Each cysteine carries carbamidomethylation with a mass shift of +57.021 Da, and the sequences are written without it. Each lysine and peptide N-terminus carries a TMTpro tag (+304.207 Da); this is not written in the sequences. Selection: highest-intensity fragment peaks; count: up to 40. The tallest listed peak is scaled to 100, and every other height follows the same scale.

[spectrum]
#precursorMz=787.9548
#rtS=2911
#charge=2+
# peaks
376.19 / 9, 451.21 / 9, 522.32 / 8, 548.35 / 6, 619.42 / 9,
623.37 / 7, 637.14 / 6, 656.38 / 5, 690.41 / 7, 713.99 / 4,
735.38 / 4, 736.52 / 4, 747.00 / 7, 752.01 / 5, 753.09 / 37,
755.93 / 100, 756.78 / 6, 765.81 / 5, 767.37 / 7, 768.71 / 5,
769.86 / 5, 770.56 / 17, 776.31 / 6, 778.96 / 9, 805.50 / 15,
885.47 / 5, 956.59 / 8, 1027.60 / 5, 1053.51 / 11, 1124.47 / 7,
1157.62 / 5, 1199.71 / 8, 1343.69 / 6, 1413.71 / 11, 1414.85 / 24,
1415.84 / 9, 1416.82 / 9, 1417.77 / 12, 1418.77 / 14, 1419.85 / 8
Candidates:
  ATAAADFTAK (confidence 0.99)
Modified residues: only the fixed ones; Elemental formula: C58[13C]14H117N13[15N]4O21; Backbone bonds with an ion: 8 of 9; Precursor neutral mass: 1573.895 Da; Specificity: one end was not made by the enzyme; Order taken from the database: T2-A3
Labelled peaks: 376.19 = b1, 451.21 = y1, 522.32 = y2, 548.35 = b3, 619.42 = b4, 623.37 = y3, 690.41 = b5, 770.56 = y4, 778.96 = prec-H2O^2, 805.50 = b6, 885.47 = y5, 956.59 = y6, 1027.60 = y7, 1053.51 = b8, 1124.47 = b9, 1199.71 = y9

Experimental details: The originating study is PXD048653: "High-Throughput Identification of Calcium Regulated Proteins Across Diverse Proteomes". Organism of origin: Homo sapiens. Recorded for this sample: strain: HEK293T; material: cell lysate, soluble fraction after heating; treatment: thermal gradient 42-62 °C (PISA); fraction: 3. Enzyme: trypsin. The fragmentation method was CID, and the measurements were made on Orbitrap Eclipse. Fragments were measured at unit resolution, so match them within 0.5 m/z.